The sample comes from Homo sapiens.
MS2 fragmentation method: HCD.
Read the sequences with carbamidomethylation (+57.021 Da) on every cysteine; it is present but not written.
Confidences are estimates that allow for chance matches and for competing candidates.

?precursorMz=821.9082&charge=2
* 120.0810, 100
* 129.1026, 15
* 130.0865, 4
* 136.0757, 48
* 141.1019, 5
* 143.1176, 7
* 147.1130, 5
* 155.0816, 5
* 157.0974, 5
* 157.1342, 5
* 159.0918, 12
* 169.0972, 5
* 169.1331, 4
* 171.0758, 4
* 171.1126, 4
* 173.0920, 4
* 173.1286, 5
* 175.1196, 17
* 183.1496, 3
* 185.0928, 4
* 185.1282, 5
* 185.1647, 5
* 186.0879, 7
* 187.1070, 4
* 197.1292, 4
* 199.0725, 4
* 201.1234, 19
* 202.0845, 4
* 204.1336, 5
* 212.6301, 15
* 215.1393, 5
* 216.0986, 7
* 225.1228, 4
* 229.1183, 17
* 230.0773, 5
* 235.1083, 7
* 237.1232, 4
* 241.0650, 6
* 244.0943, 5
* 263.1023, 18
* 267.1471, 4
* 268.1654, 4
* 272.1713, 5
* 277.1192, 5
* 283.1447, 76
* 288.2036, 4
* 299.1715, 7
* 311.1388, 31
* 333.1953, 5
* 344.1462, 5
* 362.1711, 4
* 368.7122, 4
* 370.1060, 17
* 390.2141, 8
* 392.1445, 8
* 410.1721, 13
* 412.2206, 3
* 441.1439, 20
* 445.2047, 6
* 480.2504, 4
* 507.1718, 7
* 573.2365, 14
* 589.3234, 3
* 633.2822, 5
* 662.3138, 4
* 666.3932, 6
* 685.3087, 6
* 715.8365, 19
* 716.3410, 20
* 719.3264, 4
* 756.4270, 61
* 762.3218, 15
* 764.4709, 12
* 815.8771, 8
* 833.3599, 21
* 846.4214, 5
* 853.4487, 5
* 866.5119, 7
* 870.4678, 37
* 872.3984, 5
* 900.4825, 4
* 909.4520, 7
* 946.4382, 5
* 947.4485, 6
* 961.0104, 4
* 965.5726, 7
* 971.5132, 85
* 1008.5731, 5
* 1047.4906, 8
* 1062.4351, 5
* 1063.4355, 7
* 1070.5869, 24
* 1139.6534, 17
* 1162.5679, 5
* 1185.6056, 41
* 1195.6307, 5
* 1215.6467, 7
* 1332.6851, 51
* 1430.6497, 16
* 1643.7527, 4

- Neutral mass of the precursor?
  With 1.00728 as the proton mass, (m/z − 1.00728) × 2 = 1641.802 Da.

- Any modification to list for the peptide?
  Yes, the peptide is modified: deamidation on N4.

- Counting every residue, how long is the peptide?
  The peptide has 13 residues.

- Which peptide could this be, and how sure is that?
  YFFN(deam)VTNPEEILR [99%]

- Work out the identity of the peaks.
    120.0810 F immonium
  971.5132 y8
  283.1447 a2
  756.4270 y6
  1332.6851 y11
  136.0757 Y immonium
  1185.6056 y10
  870.4678 y7
  311.1388 b2
  1070.5869 y9
  201.1234 internal-VT
  263.1023 internal-FN(deam)
  175.1196 y1
  573.2365 b4
  410.1721 internal-FFN(deam)
  216.0986 internal-TN
  235.1083 internal-FN(deam)-28
  853.4487 y7-17
  173.1286 internal-VT-28
  288.2036 y2
  362.1711 internal-FN(deam)V
  412.2206 internal-VTNP

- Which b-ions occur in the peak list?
  b2 and b4.

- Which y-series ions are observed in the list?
  y1, y2, y6, y7, y8, y9, y10 and y11.

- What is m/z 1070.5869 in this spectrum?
  Ion y9 is the peak at m/z 1070.5869: the last 9 residues (VTNPEEILR), charge 1+.

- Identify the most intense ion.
  For m/z 120.0810, the assignment is F immonium: the immonium ion of phenylalanine.